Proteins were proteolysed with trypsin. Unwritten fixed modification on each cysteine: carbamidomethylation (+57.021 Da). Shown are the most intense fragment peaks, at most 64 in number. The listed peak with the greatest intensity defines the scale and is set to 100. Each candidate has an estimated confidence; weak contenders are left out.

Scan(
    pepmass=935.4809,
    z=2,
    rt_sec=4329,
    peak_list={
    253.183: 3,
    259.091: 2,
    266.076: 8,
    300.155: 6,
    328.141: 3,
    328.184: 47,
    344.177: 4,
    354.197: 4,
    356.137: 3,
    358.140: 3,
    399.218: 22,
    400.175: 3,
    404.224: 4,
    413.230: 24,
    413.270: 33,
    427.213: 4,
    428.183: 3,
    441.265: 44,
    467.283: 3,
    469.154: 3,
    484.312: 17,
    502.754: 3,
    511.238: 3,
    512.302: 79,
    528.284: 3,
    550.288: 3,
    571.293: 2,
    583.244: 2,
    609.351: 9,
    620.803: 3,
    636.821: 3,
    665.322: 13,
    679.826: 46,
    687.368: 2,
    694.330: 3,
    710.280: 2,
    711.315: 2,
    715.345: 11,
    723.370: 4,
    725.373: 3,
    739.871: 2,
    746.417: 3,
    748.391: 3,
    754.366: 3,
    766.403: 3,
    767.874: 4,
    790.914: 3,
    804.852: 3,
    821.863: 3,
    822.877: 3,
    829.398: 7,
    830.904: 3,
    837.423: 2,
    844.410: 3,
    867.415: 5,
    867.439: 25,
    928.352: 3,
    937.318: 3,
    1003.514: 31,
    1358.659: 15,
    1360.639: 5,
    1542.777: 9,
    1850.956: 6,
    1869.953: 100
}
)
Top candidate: LVDIAPEEPGAIDFIDR (0.99)
Mods: none | Chemical formula: C84H132N20O28 | Error: -2.5 ppm | Matched intensity: 76% | Bond coverage: 8 of 16 | Measured neutral mass: 1868.947 Da | Order not shown by the fragments: L1-V2, P9-I12, F14-R17
Peaks accounted for:
* 1869.95 = precursor+
* 512.30 = b5+
* 328.18 = b3+
* 679.83 = y12++
* 441.27 = b4+
* 413.27 = a4+
* 1003.51 = y9+
* 867.44 = b8+
* 399.22 = int. VDIA
* 484.31 = a5+
* 1358.66 = y12+
* 665.32 = y5+
* 715.35 = y13++
* 1542.78 = y14+
* 609.35 = b6+
* 829.40 = y15++
* 300.16 = int. DIA
* 550.29 = y4+
* 259.09 = int. EE